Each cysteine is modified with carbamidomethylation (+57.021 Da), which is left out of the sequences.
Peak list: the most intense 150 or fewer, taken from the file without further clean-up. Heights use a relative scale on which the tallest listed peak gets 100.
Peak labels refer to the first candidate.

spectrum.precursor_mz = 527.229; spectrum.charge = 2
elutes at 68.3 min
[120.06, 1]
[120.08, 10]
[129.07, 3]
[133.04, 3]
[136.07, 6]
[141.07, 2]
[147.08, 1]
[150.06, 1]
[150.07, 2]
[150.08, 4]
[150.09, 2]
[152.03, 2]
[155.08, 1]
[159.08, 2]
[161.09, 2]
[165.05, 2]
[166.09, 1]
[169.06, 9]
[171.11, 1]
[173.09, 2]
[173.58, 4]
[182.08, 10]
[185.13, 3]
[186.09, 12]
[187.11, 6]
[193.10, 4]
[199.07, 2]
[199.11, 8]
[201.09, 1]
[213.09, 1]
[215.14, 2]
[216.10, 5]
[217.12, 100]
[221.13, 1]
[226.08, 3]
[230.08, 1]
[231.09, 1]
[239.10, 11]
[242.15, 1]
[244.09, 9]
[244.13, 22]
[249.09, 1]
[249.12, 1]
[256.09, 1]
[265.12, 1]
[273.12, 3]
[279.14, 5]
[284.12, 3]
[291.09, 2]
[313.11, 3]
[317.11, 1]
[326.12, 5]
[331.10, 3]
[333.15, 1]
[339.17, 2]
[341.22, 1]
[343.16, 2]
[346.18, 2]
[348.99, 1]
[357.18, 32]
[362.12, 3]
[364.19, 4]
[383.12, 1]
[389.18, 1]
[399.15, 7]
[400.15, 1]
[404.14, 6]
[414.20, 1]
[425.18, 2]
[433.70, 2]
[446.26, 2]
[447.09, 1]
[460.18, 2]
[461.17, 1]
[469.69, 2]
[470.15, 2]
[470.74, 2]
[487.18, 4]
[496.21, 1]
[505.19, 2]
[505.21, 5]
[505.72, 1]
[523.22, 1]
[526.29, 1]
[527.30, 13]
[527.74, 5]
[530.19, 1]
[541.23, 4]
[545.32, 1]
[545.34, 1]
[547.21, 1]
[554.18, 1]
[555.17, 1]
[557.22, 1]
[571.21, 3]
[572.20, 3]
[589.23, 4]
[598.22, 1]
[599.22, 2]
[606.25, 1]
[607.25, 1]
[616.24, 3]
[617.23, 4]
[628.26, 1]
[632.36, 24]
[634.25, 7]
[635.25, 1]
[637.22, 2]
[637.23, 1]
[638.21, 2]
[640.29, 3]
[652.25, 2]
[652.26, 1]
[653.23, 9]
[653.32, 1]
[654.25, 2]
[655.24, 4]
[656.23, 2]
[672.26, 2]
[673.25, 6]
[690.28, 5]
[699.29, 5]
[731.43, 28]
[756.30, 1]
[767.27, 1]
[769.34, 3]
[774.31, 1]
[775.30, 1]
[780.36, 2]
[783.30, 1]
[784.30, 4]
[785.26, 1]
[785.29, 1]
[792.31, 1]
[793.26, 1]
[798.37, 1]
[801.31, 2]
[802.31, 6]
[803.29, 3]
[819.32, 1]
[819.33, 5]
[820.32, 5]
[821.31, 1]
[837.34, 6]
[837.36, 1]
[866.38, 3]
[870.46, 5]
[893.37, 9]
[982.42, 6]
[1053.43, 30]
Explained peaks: 120.06 y1 | 217.12 y2 | 364.19 y3 | 186.09 b2 | 273.12 b3 | 589.23 b6 | 690.28 b7 | 837.34 b8 | 199.11 y2-H2O | 346.18 y3-H2O | 169.06 b2-NH3 | 256.09 b3-NH3 | 571.21 b6-H2O | 572.20 b6-NH3 | 672.26 b7-H2O | 673.25 b7-NH3 | 819.33 b8-H2O | 820.32 b8-NH3 | 404.14 internal SSND | 120.08 Imm-F
Candidate: GQSSNDTFPT
Confidence in the match: secure, 98%
Elemental formula: C43H64N12O19
Theoretical neutral mass: 1052.4411 Da
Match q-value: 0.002
Neutral mass: 1052.443 Da
Termini: one end was not made by the enzyme

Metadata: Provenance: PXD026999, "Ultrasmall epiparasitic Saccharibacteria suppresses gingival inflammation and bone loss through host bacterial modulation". Sample: Schaalia odontolytica. Conditions of this sample: material: cell wall; medium: brain heart infusion (BHI) broth; time: 24 h growth; extract: mutanolysin-released cell wall proteins. The enzyme used for digestion was trypsin. Recorded on Orbitrap Fusion.